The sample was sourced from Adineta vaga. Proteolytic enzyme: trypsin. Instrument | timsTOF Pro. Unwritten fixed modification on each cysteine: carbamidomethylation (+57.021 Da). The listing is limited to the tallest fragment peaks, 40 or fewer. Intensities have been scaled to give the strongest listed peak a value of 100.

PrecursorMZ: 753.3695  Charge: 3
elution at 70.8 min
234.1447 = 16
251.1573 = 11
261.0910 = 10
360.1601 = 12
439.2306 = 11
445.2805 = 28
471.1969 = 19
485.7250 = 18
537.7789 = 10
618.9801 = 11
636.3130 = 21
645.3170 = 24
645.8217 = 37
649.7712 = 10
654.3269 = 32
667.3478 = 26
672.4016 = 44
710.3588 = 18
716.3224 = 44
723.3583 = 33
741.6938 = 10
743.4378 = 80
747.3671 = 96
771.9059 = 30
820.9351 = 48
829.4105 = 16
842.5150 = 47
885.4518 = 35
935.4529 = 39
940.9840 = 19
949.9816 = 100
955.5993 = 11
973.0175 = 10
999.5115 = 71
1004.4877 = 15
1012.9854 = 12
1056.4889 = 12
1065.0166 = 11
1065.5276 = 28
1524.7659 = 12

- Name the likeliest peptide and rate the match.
  - EMVEEVNRIESILHDTESK (99%)

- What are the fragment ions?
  {"y2": 234.1447, "b2": 261.0910, "b3": 360.1601, "b4-H2O": 471.1969, "b8-NH3 2+": 485.7250, "y18 3+": 710.3588, "y6": 716.3224, "parent-H2O 3+": 747.3671, "b13 2+": 771.9059, "y14 2+": 820.9351, "y7": 829.4105, "y15 2+": 885.4518, "y16-H2O 2+": 940.9840, "y16 2+": 949.9816, "y17 2+": 999.5115, "b17-NH3 2+": 1004.4877, "b17 2+": 1012.9854, "b18 2+": 1056.4889, "y18 2+": 1065.0166, "b13-H2O": 1524.7659}